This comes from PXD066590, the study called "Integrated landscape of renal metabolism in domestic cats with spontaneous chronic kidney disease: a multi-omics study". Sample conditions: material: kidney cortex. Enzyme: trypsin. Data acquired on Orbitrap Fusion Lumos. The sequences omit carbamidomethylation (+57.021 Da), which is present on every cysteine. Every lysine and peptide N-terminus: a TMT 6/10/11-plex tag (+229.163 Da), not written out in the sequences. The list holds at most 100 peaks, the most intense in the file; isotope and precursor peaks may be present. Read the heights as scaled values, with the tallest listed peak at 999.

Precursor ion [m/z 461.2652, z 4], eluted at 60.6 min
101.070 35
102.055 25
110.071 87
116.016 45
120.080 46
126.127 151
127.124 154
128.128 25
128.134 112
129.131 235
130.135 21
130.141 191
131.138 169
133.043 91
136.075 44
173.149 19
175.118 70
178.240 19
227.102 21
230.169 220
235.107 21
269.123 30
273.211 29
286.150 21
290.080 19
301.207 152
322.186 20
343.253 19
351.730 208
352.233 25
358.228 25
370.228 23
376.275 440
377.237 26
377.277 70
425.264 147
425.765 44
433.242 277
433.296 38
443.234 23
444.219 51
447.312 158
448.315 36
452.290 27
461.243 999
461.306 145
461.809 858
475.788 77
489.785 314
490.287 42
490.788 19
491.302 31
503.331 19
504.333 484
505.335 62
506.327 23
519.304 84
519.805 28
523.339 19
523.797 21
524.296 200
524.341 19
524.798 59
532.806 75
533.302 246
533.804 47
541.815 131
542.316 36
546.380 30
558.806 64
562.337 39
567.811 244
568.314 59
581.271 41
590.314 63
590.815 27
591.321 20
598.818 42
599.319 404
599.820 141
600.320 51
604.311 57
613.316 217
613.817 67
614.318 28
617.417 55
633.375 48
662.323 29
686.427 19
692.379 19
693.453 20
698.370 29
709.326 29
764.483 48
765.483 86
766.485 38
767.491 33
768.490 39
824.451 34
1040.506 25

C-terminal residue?
Residue: lysine (K).

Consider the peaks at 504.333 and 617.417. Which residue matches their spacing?
Observed 113.084, residue mass 113.084, matched to leucine or isoleucine (L/I).

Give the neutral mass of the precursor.
First m/z − 1.00728, then × 4: 1841.032 Da.

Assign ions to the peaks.
y3 at 504.33; y1 at 376.28; b4++ at 489.79; b5++ at 533.30; tag reporter at 129.13; intact tag at 230.17; b6++ at 613.32; b2++ at 351.73; b5-H2O++ at 524.30; tag reporter at 130.14; tag reporter at 131.14; y2 at 447.31; tag reporter at 127.12; tag reporter at 126.13; b3++ at 425.26; tag reporter at 128.13; imm. C(cam) at 133.04; y1 iso1 at 377.28; b6++ iso1 at 613.82; y3 iso1 at 505.34; b5-H2O++ iso1 at 524.80; b6-H2O++ at 604.31; y4 at 617.42; b5++ iso1 at 533.80; imm. F at 120.08; b3++ iso1 at 425.77; b4++ iso1 at 490.29; y2 iso1 at 448.32; b8++ at 698.37; b6++ iso2 at 614.32; tag reporter at 128.13; b2++ iso1 at 352.23; imm. E at 102.06; tag reporter at 130.14; b4++ iso2 at 490.79

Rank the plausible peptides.
KDFESCLGAK
Match confidence: 99%

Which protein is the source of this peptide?
Iron-responsive element-binding protein 1 (ACO1, A0ABI7X6T6), residues 387 to 396.

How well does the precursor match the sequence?
The mass error is -0.5 ppm, as the calculated m/z is 461.2654.

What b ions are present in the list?
b2, b3, b4, b5, b6 and b8.